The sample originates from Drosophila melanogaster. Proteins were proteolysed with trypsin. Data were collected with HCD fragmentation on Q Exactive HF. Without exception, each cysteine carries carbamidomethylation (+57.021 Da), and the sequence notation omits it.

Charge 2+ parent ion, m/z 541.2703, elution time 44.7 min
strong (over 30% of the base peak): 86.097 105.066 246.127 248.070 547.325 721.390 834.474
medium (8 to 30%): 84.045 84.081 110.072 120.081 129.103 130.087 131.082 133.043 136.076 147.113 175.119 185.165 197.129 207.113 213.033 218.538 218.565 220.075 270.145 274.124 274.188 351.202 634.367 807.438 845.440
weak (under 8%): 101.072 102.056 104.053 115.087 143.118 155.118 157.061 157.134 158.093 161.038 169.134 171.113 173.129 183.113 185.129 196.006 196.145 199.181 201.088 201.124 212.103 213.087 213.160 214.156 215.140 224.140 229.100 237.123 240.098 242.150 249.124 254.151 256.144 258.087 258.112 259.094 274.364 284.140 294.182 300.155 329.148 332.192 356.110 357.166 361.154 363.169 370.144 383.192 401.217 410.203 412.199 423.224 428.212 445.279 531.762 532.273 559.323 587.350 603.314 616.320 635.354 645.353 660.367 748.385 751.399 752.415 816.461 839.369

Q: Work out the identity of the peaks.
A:
- 84.08: immonium K-NH3
- 86.10: immonium L/I
- 120.08: immonium F
- 129.10: y1-H2O
- 130.09: y1-NH3
- 133.04: immonium C(cam)
- 147.11: y1
- 220.08: a2
- 248.07: b2
- 254.15: internal-PVG
- 294.18: y2
- 351.20: y3
- 361.15: b3
- 401.22: internal-PVGF
- 532.27: prec-H2O²⁺
- 547.33: y5
- 721.39: y7
- 816.46: y8-H2O
- 834.47: y8

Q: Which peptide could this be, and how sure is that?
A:
1. SCLSSPVGFK, probability 99%

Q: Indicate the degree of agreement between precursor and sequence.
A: The calculated m/z is 541.2710, so the error is -1.2 ppm.

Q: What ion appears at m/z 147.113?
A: The signal at m/z 147.113 is annotated y1: the last residue (K), charge 1+.

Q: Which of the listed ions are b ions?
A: b2 and b3.

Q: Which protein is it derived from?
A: Cytoplasmic aconitate hydratase (C7LA95), residues 433 to 442; the same sequence is also encoded elsewhere (other genes: 1).